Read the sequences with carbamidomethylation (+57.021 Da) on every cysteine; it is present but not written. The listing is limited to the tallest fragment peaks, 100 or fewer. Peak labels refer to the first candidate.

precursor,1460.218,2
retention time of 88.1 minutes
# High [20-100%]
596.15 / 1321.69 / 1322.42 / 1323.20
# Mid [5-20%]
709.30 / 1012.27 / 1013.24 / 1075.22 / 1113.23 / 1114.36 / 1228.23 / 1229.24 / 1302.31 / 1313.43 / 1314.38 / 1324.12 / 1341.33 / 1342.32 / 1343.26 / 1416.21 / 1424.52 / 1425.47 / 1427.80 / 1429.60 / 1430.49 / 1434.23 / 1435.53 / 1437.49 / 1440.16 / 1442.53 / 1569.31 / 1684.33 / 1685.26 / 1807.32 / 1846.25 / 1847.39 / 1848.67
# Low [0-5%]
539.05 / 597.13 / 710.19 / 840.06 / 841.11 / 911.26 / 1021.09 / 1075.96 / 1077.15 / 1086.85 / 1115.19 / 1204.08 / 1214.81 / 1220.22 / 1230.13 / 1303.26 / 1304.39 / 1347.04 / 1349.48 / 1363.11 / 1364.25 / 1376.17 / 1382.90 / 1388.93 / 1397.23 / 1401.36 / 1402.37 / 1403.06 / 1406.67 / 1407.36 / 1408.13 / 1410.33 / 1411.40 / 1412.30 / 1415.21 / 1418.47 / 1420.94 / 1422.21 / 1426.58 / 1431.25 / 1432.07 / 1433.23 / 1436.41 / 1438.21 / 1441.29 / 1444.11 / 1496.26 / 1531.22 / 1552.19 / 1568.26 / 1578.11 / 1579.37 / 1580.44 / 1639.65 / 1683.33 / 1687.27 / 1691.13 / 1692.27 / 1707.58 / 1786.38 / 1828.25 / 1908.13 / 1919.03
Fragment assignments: 539.05 [y5]; 596.15 [y6]; 597.13 [y6 isotope]; 709.30 [y7]; 710.19 [y7 isotope]; 911.26 [y9]; 1012.27 [y10]; 1013.24 [y10 isotope]; 1113.23 [y11]; 1114.36 [y11 isotope]; 1228.23 [y12]; 1313.43 [y24-H2O++ or y24-NH3++]; 1322.42 [y24++]; 1341.33 [y13]; 1342.32 [y13 isotope]
Rank 1: YIPSNTFSYYDQVLDTTAMLGAVPPR
Conf.: likely
Also possible: YIPSNTFSYYDQVLDTTAMIGAVPPR, unlikely
I/L variants: identical fragment masses.

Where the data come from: Cleaved with trypsin. Spectra were acquired by CID fragmentation. The fragment scans are low resolution (about ±0.5 m/z).